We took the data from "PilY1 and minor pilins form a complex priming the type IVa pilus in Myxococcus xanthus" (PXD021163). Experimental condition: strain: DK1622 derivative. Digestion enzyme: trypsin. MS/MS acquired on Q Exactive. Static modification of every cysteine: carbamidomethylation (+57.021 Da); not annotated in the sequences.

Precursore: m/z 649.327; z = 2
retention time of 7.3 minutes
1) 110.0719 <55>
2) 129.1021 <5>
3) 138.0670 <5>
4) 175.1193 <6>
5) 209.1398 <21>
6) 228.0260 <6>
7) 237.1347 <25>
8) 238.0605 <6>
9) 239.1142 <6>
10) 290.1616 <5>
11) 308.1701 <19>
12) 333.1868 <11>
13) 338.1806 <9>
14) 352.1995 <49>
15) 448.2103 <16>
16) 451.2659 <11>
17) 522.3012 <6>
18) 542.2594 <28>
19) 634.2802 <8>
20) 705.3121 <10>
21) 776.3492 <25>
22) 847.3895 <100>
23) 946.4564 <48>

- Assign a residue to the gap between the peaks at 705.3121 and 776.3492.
  Delta = 71.0371; match: alanine (A) (residue mass 71.0371).

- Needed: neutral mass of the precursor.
  Using (m/z − 1.00728) × 2, the mass is 1296.639 Da.

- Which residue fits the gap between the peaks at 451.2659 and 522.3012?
  A difference of 71.0353 is observed; it matches alanine (A), residue mass 71.0371.

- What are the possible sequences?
  ITHVAAAADDASR (0.99)

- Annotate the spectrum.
  y(1): 175.1193
y(3): 333.1868
y(4): 448.2103
y(6): 634.2802
y(7): 705.3121
y(8): 776.3492
y(9): 847.3895
y(10): 946.4564
y(11)++: 542.2594
b(3): 352.1995
b(4): 451.2659
b(5): 522.3012
internal-HV-CO: 209.1398
internal-HV: 237.1347
internal-TH: 239.1142
internal-HVA: 308.1701
internal-THV: 338.1806
immonium H: 110.0719

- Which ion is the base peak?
  What appears at m/z 847.3895 is y(9), namely the last 9 residues (AAAADDASR), charge 1+.

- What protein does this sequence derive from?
  Efflux transporter, RND family, MFP subunit (MXAN_3904, Q1D5I9), residues 253 to 265.

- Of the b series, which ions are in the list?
  b3, b4 and b5.

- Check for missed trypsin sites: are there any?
  The peptide contains none.